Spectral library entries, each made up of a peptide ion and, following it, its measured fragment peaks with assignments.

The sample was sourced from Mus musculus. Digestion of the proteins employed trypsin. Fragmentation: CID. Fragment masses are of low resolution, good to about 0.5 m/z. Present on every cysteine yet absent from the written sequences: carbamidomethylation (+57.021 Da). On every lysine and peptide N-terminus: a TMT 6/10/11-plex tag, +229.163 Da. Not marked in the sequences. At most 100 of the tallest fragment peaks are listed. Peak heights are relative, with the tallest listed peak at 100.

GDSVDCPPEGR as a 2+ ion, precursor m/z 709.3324
703.3 100% [b5]
715.2 74% [y6]
645.2 26%
700.4 20% [precursor-H2O^2]
1016.4 19% [y9]
402.2 17% [b2]
863.3 15% [b6]
1186.5 13% [b9]
691.2 13%
692.3 12%
555.2 11% [y5]
698.2 9% [y6-NH3]
666.3 8%
232.2 7% [y2]
716.1 7% [y6+i]
674.0 6%
408.3 5%
610.2 5%
458.2 5% [y4]
606.7 5%
697.1 4%
588.2 4% [b4]
436.2 4%
660.4 4%
644.4 3%
699.2 3% [y6-NH3+i]
538.3 3% [y5-NH3]
495.1 3%
1260.4 3%
677.4 3%
656.8 3%
1259.4 3%
830.2 3% [y7]
1262.4 3%
1188.3 2%
1261.4 2%
687.9 2%
772.2 2%
602.4 2%
688.9 2%
1243.4 2% [b10]
489.2 2% [b3]
896.2 2%
665.2 2%
535.2 2%
808.0 2%
664.3 2%
655.6 2%
835.2 2%
676.3 2%
661.2 2%
652.0 2%
686.7 2%
617.1 2%
864.3 2% [b6+i]
376.2 2%
651.1 2%
694.0 1%
679.6 1%
619.6 1%
598.1 1%
615.8 1%
669.2 1%
605.3 1%
330.3 1%
560.2 1%
675.1 1%
637.1 1%
685.4 1%
960.3 1%
702.1 1%
749.3 1%
503.1 1%
507.3 1%
690.1 1%
631.4 1%
403.1 1% [b2+i]
696.2 1%
647.4 1%
556.2 1% [y5+i]
611.2 1%
667.6 1%
929.3 1%
618.0 1%
527.3 1%
684.6 1%
230.2 1%
627.6 1%
287.3 1%
628.5 1%
621.1 1%
Reliability: almost certain

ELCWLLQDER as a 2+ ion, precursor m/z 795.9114
1287.7 100% [b8]
304.1 41% [y2]
775.0 41%
787.0 27% [precursor-H2O^2]
931.3 20% [b5]
1044.5 16% [b6]
769.2 14%
770.2 13%
760.5 11%
632.2 10% [b3]
911.7 10%
359.2 10% [b1]
1232.3 10% [y9]
1119.3 9% [y8]
878.4 9%
1172.5 9% [b7]
1416.5 8% [b9]
829.9 8%
660.2 8% [y5]
780.4 8%
932.6 7%
772.7 7%
784.2 6%
819.1 6%
1435.5 6%
778.0 6%
860.8 6%
765.5 6%
779.6 6%
754.6 6%
790.1 5%
818.1 5%
713.2 5%
773.3 5% [y6]
859.0 5%
781.2 5%
1433.5 5%
959.3 4%
376.3 4%
472.1 4% [b2]
933.8 4%
286.2 4%
884.3 4%
778.8 4%
804.9 4%
750.4 4%
775.8 4%
547.2 4% [y4]
1436.5 4%
1432.6 3%
808.3 3%
764.8 3%
1434.4 3%
935.3 3%
1233.1 3%
447.2 3%
1017.3 3%
730.4 3%
287.3 3%
1361.5 3%
701.3 3%
815.7 3%
827.5 3%
687.3 3%
1437.4 3%
774.1 3%
402.1 3% [y3-NH3]
776.7 3%
761.3 3%
419.2 3% [y3]
640.6 3%
741.1 3%
822.2 3%
727.4 3%
1096.9 3%
771.5 3%
855.5 3%
782.2 3%
785.4 3%
868.3 3%
530.1 3% [y4-NH3]
494.2 3%
763.3 3%
977.4 3%
672.0 3%
813.1 3%
578.1 3%
828.7 2%
658.4 2%
714.7 2%
887.4 2%
927.4 2%
805.8 2%
705.1 2%
766.8 2%
826.1 2%
1286.8 2%
753.4 2%
702.5 2%
953.6 2%
Reliability: almost certain

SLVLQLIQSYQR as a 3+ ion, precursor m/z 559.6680
499.0 100% [b7^2]
553.6 68% [precursor-H2O^3]
442.5 54% [b6^2]
606.5 37% [b9^2]
681.2 31% [y5]
679.1 26% [b10-H2O^2]
376.3 17%
469.3 15%
532.2 15%
466.3 12% [y3]
682.2 12% [y5+i]
548.1 12%
794.3 11% [y6]
883.4 11% [b6]
551.0 10%
542.3 10%
517.8 10%
770.3 8% [b5]
385.8 8%
397.7 7% [y6^2]
795.2 7% [y6+i]
400.3 7%
752.1 7%
454.3 6% [y7^2]
597.7 6%
687.8 5%
529.2 5% [b3]
524.2 5%
303.2 5% [y2]
620.7 5%
771.3 5% [b5+i]
884.4 5% [b6+i]
516.2 5%
321.9 5%
688.5 4%
583.3 4%
664.0 4%
667.3 4%
341.2 4%
417.0 4%
536.8 4%
703.0 4%
489.3 4%
545.8 3%
467.2 3% [y3+i]
484.8 3%
874.1 3%
175.2 3%
543.4 3%
423.0 3%
702.1 3%
631.5 3%
595.6 3%
683.2 3%
908.3 3%
490.3 3%
602.8 2%
487.3 2%
539.6 2%
454.9 2%
996.5 2% [b7]
534.0 2%
665.2 2%
332.2 2%
775.9 2%
452.9 2%
997.6 2%
491.4 2%
582.5 2%
776.9 2%
907.3 2% [y7]
230.1 2%
465.6 2%
575.0 2%
418.0 2%
685.3 2%
509.8 2%
537.5 2%
642.3 2%
304.2 2%
445.9 2%
666.4 2%
301.2 2%
663.1 2%
833.1 2%
518.9 2%
645.6 2%
389.4 2%
572.1 2%
536.0 2%
525.2 2%
514.1 2%
530.3 2% [b3+i]
535.1 1%
242.1 1%
452.1 1%
522.2 1%
403.2 1%
507.1 1%
607.8 1%
Reliability: almost certain

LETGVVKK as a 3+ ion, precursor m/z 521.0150
702.2 100%
703.5 74%
609.8 19% [y7^2]
545.3 18% [y6^2 or a3]
666.4 17%
494.9 11% [y5^2]
506.4 8%
230.2 8%
472.2 6% [b2]
593.3 6% [b7^2]
514.9 6%
602.2 5%
694.0 4%
485.6 4%
416.7 4% [y3^2]
343.2 4% [b1]
693.1 4%
695.0 4%
376.2 4% [y1]
499.9 3%
468.6 2%
729.1 2%
367.4 2% [y2^2]
600.7 2%
573.1 2%
315.2 2%
511.8 2%
444.3 2%
466.3 1%
505.7 1%
630.2 1%
733.3 1%
623.9 1%
828.4 1%
704.8 1%
536.1 1%
544.6 1%
716.4 1%
Reliability: almost certain